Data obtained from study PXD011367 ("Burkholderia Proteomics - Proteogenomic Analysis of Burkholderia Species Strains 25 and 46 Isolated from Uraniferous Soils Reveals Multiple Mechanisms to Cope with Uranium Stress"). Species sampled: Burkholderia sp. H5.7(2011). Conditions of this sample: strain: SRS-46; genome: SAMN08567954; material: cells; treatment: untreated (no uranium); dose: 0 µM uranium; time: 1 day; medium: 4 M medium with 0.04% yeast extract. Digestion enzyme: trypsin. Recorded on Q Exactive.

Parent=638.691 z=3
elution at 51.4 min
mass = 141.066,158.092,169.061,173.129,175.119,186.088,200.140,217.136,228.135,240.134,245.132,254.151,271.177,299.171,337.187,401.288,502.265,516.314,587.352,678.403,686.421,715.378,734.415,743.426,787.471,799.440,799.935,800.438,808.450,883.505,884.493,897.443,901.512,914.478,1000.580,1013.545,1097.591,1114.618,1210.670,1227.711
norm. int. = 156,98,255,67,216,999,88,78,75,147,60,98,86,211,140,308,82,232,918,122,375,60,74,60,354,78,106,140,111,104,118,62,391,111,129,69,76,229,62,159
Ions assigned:
186.088 b2
587.352 y5
901.512 y8
686.421 y6
787.471 y7
401.288 y3
169.061 b2-NH3
516.314 y4
1114.618 y10
175.119 y1
299.171 b3
1227.711 y11
800.438 b7
1000.580 y9
678.403 y12++
884.493 y8-NH3
914.478 b8
808.450 y14++
799.935 y14-NH3++
883.505 y8-H2O
158.092 a2
200.140 int NI-CO
271.177 a3
799.440 y14-H2O++
217.136 int IM-CO
1097.591 y10-NH3
228.135 int NI
734.415 y13-NH3++
1013.545 b9
897.443 b8-NH3
1210.670 y11-NH3
245.132 int IM
Proposed peptide: ANIMEKLNVNTVADLLR [99%]
PTMs: none; Backbone bonds with an ion: 13 of 16; Order not fixed by the main ion series: A1-N2, M4-E5